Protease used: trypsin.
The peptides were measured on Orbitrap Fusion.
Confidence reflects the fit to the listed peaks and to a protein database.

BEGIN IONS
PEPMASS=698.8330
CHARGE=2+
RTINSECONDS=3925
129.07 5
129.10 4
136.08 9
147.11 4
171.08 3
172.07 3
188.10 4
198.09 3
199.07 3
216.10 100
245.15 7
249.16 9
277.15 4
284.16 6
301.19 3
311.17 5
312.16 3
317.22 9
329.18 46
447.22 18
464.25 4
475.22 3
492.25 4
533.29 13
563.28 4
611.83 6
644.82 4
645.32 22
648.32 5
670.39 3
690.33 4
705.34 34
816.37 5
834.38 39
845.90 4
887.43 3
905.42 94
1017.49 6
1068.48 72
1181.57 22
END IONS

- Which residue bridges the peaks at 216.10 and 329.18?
  Gap: 113.08 | Match: leucine or isoleucine (L/I) | Residue mass: 113.08

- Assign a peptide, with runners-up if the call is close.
  TNLYAEGDSEGIK
Chance of being right: 0.99

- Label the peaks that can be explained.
  129.10 y1-H2O+, 136.08 immonium Y, 147.11 y1+, 188.10 a2+, 198.09 b2-H2O+, 199.07 b2-NH3+, 216.10 b2+, 249.16 LY-CO internal, 277.15 LY internal, 301.19 a3+, 311.17 b3-H2O+, 312.16 b3-NH3+, 317.22 y3+, 329.18 b3+, 464.25 a4+, 475.22 b4-NH3+, 492.25 b4+, 533.29 y5+, 563.28 b5+, 648.32 y6+, 705.34 y7+, 816.37 y8-H2O+, 834.38 y8+, 905.42 y9+, 1068.48 y10+, 1181.57 y11+

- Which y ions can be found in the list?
  y1, y3, y5, y6, y7, y8, y9, y10 and y11.